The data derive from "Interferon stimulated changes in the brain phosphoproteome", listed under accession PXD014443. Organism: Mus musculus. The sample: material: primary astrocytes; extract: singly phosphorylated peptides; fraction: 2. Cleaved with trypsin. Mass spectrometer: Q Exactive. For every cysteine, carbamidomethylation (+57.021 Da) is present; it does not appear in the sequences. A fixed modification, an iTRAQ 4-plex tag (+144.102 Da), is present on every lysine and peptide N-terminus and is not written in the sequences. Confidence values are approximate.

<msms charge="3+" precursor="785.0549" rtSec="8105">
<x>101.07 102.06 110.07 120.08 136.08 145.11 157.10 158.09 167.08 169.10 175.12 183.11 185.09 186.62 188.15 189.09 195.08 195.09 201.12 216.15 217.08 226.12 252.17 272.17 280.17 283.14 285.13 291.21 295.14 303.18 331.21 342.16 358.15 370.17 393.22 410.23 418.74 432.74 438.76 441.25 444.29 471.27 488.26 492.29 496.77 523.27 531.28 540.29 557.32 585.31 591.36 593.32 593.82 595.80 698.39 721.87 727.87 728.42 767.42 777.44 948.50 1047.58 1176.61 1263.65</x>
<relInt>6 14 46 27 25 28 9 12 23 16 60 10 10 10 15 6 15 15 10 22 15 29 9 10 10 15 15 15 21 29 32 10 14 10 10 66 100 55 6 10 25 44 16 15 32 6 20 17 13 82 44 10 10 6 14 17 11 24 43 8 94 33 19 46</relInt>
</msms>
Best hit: ASPANLS[Phospho]PQSEVYGHFLGVR - very strong, 99%
Mass error: +1.8 ppm; Backbone bonds with an ion: 15 of 19; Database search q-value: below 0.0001; Organism: Mus musculus; Precursor neutral mass: 2352.143 Da; Order not shown by the fragments: P3-A4, S7-Q9, G18-V19
Explained peaks:
imm(Q)	101.07
imm(E)	102.06
imm(H)	110.07
imm(F)	120.08
imm(Y)	136.08
whole tag	145.11
int. GV	157.10
y1-NH3	158.09
int. SP-H2O	167.08
int. PA	169.10
y1	175.12
int. SP	185.09
a1	188.15
int. SE-CO	189.09
int. GH	195.09
b1	216.15
int. SE	217.08
int. PQ	226.12
int. PAN	283.14
int. HF	285.13
b2	303.18
y3	331.21
int. GHF	342.16
int. YGH	358.15
int. SPAN	370.17
y7(2+)	393.22
y4	444.29
b4	471.27
a5	557.32
b5	585.31
y5	591.36
b6	698.39
y6	728.42
b7-H3PO4	767.42
y8	948.50
y9	1047.58
y10	1176.61
y11	1263.65